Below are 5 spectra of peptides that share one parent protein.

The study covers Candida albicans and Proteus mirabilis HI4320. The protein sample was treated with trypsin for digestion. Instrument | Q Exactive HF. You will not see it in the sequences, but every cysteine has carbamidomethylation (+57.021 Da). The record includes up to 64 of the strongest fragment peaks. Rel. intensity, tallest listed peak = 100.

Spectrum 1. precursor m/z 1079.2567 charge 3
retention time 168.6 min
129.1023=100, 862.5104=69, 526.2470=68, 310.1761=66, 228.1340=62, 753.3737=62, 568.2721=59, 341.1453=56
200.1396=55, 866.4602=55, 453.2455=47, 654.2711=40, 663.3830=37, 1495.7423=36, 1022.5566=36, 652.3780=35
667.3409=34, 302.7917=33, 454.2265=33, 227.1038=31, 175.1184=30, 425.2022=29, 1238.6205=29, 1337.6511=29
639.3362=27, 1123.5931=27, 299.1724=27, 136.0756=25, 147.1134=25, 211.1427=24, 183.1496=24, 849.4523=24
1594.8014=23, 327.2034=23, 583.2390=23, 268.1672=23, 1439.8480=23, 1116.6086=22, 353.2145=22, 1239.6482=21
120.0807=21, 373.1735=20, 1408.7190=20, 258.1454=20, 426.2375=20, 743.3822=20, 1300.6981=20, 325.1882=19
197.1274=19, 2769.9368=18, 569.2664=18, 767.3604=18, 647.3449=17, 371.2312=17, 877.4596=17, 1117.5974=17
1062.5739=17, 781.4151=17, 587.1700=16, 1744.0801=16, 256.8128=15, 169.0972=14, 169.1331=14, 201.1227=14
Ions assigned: 147.11 = y1; 310.18 = y2; 425.20 = y3; 526.25 = y4; 639.34 = y5; 753.37 = y6; 866.46 = y7; 1022.56 = y9; 1123.59 = y10; 1238.62 = y11; 1408.72 = y13; 1495.74 = y14; 1594.80 = y15; 200.14 = b2; 652.38 = b7; 862.51 = b9; 129.10 = y1-H2O; 228.13 = internal VAG; 258.15 = internal VSA; 268.17 = internal PVA; 325.19 = internal PVAG; 327.20 = internal INV; 341.15 = internal PEN; 373.17 = internal SAVD; 453.25 = internal PVAGQ; 454.23 = internal LPEN; 568.27 = internal PENIN; 667.34 = internal PENINV; 136.08 = imm Y
Proposed peptide: AKPVAGQPLPENINVLVSAVDTGVLNITDYK
Estimated probability: 99%

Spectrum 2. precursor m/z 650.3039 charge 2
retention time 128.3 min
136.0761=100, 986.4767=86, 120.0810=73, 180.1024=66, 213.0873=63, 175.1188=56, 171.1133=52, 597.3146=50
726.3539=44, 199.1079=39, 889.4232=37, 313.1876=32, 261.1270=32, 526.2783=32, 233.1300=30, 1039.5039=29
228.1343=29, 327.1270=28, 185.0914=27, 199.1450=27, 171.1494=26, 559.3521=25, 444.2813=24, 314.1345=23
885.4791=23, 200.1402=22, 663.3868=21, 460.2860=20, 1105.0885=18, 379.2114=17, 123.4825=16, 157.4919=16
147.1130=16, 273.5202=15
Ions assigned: 175.12 = y1; 379.21 = y3; 526.28 = y4; 597.31 = y5; 726.35 = y6; 889.42 = y7; 986.48 = y8; 199.11 = b2; 314.13 = b3; 171.11 = a2; 185.09 = internal PD-CO; 213.09 = internal PD; 120.08 = imm F; 136.08 = imm Y
Proposed peptide: TPDPYEAFFGR
Estimated probability: 99%

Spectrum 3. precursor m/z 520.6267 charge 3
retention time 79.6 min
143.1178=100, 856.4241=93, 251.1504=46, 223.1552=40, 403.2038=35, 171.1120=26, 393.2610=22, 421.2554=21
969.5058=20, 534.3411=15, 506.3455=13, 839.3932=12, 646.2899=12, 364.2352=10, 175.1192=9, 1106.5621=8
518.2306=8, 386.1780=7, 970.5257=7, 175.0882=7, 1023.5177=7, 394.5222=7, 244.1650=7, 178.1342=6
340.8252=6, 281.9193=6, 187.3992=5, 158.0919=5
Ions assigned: 175.12 = y1; 403.20 = y3; 518.23 = y4; 646.29 = y5; 856.42 = y7; 969.51 = y8; 1106.56 = y9; 171.11 = b2; 158.09 = y1-NH3; 386.18 = y3-NH3; 839.39 = y7-NH3; 143.12 = a2; 223.16 = internal LH-CO; 251.15 = internal LH; 364.24 = internal ILH; 421.26 = internal GILH
Proposed peptide: AVGILHLPLQDNNR
Estimated probability: 99%

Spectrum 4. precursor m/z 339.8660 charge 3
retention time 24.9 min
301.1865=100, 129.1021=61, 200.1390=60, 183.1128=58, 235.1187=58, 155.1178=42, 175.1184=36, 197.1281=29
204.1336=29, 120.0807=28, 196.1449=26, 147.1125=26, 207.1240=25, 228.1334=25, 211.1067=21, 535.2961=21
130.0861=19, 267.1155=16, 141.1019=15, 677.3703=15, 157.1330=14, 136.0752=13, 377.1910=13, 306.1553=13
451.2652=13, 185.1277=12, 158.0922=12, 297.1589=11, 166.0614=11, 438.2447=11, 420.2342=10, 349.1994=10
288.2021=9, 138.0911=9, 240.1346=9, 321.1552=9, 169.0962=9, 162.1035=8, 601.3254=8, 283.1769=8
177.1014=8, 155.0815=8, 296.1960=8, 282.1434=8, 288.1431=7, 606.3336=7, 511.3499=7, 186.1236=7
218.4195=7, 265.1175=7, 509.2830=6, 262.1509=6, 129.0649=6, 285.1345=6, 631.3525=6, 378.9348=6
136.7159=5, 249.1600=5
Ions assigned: 147.11 = y1; 204.13 = y2; 301.19 = y3; 438.24 = y4; 535.30 = y5; 606.33 = y6; 677.37 = y7; 228.13 = b2; 129.10 = y1-H2O; 130.09 = y1-NH3; 186.12 = y2-H2O; 283.18 = y3-H2O; 420.23 = y4-H2O; 211.11 = b2-NH3; 200.14 = a2; 240.13 = internal AAP; 306.16 = internal APH; 377.19 = internal AAPH
Proposed peptide: LNIAAPHPGK
Estimated probability: 99%

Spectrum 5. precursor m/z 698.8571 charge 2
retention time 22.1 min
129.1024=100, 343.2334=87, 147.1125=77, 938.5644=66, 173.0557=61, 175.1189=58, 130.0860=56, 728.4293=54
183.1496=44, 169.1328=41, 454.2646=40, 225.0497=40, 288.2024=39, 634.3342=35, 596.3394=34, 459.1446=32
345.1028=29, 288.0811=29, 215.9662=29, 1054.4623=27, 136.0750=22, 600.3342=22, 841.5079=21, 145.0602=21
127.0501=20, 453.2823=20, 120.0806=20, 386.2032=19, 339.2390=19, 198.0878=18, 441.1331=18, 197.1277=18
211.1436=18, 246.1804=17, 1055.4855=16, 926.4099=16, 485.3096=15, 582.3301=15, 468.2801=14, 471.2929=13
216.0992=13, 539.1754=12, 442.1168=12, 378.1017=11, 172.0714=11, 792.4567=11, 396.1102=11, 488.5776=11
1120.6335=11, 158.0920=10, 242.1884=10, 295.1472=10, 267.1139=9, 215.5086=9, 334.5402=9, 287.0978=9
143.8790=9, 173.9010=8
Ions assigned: 147.11 = y1; 246.18 = y2; 343.23 = y3; 471.29 = y4; 600.33 = y5; 728.43 = y6; 841.51 = y7; 938.56 = y8; 173.06 = b2; 288.08 = b3; 345.10 = b4; 459.14 = b5; 926.41 = b9; 1054.46 = b10; 129.10 = y1-H2O; 130.09 = y1-NH3; 453.28 = y4-H2O; 454.26 = y4-NH3; 582.33 = y5-H2O; 441.13 = b5-H2O; 442.12 = b5-NH3; 539.18 = b6-NH3; 145.06 = a2; 169.13 = internal PV-CO; 172.07 = internal GN; 183.15 = internal PI-CO; 197.13 = internal PV; 211.14 = internal PI; 287.10 = internal DGN; 339.24 = internal PIK; 386.20 = internal KEQ; 468.28 = internal PIKE; 596.34 = internal PIKEQ
Proposed peptide: DGDGNPIKEQPVK
Estimated probability: 99%

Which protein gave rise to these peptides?
Alpha-2-macroglobulin (PMI1851, B4EZT9, Proteus mirabilis).